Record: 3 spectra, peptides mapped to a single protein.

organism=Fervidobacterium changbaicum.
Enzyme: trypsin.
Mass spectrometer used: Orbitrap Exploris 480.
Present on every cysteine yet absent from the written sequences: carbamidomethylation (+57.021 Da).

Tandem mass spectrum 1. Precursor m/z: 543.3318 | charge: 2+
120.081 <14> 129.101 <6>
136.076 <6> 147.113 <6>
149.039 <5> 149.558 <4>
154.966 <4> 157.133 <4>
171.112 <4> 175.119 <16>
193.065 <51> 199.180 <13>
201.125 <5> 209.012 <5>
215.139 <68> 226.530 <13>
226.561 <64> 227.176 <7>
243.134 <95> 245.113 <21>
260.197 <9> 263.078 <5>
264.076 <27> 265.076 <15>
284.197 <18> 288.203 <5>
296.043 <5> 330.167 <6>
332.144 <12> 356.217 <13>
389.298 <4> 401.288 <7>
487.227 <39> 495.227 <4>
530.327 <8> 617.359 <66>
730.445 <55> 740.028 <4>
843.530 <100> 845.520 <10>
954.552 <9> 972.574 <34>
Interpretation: IELLSEILR
ID confidence: 99%
Peaks accounted for:
- 843.53: y7
- 243.13: b2
- 215.14: a2
- 617.36: y5
- 730.45: y6
- 972.57: y8
- 175.12: y1
- 199.18: int LL-CO
- 356.22: b3
- 530.33: y4
- 401.29: y3
- 227.18: int LL
- 330.17: int LSE
- 288.20: y2
- 201.13: int LS

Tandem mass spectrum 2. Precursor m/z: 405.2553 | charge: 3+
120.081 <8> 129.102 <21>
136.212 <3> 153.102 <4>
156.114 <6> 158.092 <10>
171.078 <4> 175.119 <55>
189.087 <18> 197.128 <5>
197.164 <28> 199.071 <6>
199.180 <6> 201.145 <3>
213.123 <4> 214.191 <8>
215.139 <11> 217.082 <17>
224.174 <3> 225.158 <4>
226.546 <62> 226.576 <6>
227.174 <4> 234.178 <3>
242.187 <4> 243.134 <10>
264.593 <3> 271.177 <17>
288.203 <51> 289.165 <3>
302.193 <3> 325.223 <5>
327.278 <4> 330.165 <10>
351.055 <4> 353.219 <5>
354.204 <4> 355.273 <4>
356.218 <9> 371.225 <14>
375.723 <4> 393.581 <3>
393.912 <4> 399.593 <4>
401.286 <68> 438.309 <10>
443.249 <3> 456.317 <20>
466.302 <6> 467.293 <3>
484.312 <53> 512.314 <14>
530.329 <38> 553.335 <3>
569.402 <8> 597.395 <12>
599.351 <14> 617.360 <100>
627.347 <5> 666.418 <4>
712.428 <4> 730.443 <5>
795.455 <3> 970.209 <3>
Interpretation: KIELLSEILR
ID confidence: 99%
Peaks accounted for:
- 617.36: y5
- 401.29: y3
- 175.12: y1
- 484.31: b4
- 288.20: y2
- 530.33: y4
- 456.32: a4
- 189.09: int SE-CO
- 217.08: int SE
- 271.18: y2-NH3
- 512.31: y4-H2O
- 599.35: y5-H2O
- 371.23: b3
- 597.40: b5
- 215.14: int IE-CO
- 243.13: int IE
- 330.17: int LSE
- 158.09: y1-NH3
- 356.22: int IEL
- 569.40: a5
- 214.19: a2
- 466.30: b4-H2O
- 199.18: int LL-CO
- 199.07: int SE-H2O
- 730.44: y6
- 353.22: b3-H2O
- 354.20: b3-NH3
- 666.42: b6-H2O
- 712.43: y6-H2O
- 242.19: b2
- 225.16: b2-NH3
- 227.17: int LL
- 201.15: y3++
- 443.25: int ELLS
- 224.17: b2-H2O
- 795.46: b7-H2O

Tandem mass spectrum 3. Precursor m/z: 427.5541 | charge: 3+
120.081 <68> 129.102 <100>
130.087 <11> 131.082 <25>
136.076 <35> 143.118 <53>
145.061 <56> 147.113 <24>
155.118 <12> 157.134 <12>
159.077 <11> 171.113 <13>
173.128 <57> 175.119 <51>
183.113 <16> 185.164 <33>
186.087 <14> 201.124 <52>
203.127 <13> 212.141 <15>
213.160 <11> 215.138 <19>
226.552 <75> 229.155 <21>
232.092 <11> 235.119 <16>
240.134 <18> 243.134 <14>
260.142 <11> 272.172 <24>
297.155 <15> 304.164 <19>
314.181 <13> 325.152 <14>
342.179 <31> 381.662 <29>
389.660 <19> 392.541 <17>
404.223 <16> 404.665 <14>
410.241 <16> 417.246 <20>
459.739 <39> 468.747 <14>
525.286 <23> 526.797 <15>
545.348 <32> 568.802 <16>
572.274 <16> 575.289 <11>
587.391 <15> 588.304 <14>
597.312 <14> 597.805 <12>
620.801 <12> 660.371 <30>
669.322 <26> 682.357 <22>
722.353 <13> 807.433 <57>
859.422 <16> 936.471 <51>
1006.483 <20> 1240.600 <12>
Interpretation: SGSLEFDKLER
ID confidence: 99%
Peaks accounted for:
- 120.08: immonium F
- 807.43: y6
- 145.06: b2
- 175.12: y1
- 936.47: y7
- 459.74: y7-H2O++
- 545.35: y4
- 660.37: y5
- 525.29: y8++
- 417.25: y3
- 304.16: y2
- 404.22: y6++
- 568.80: y9++
- 597.31: y10++
- 588.30: y10-H2O++
- 468.75: y7++
- 232.09: b3

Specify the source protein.
TolA-binding protein (CBS1_03930, A0ABX5QRJ4).

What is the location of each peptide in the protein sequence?
KIELLSEILR (142-151), IELLSEILR (143-151), SGSLEFDKLER (199-209).

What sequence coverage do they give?
Sequence coverage: 21/716 residues, 3%.